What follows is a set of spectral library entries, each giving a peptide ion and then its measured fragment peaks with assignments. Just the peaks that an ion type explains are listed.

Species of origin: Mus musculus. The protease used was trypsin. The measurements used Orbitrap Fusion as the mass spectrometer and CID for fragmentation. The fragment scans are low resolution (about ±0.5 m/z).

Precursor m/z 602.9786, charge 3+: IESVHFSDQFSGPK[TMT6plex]
237.43;34 y2^2
376.43;33 y1
377.44;6 y1+i
382.85;12 y5^2
458.30;5 b8^2
473.40;100 y2
474.45;21 y2+i
504.24;4 y7^2
530.37;80 y3
531.33;20 y3+i
548.23;9 b5-H2O or y8^2
566.29;5 b5
586.94;19 b10-H2O^2
596.05;23 b10^2
597.31;25 precursor-H2O^3
617.38;54 y4
618.43;16 y4+i
639.41;36 b11^2
667.99;56 b12^2
716.46;5 b13^2
764.54;7 y5
783.12;7 y12^2
915.33;5 b8
1043.39;7 b9
1044.34;5 b9+i
Probability: 99%

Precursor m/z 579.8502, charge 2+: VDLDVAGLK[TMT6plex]
328.33;3 b3
376.45;100 y1
377.43;14 y1+i
443.29;22 b4
444.48;6 b4+i
473.02;13 y7^2
489.49;26 y2
490.54;5 y2+i
524.28;3 b5-H2O
525.24;1 b5-H2O+i
542.31;47 b5
543.45;12 b5+i
546.45;88 y3
547.35;22 y3+i
571.09;29 precursor-H2O^2
585.34;2 a6
595.37;5 b6-H2O
596.29;2 b6-H2O+i
613.40;52 b6
614.42;13 b6+i
617.46;91 y4
618.61;25 y4+i
652.37;3 b7-H2O
670.38;18 b7
671.45;6 b7+i
716.45;12 y5
717.64;4 y5+i
765.39;7 b8-H2O
766.40;3 b8-H2O+i
783.42;52 b8
784.51;20 b8+i
Probability: 99%

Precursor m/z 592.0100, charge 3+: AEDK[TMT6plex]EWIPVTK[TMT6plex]
337.61;56 b4^2 or y4^2
376.62;8 y1
394.09;9 y5^2
477.49;18 y2
495.08;14 b6^2
551.65;100 y7^2 or b7^2
576.48;7 y3
577.62;3 y3+i
649.64;5 b9^2
673.53;65 y4
674.69;21 y4+i
700.11;8 b10^2
786.50;5 y5
787.68;2 y5+i
988.43;3 b6
989.43;1 b6+i
1101.50;17 b7 or y7
Probability: 99%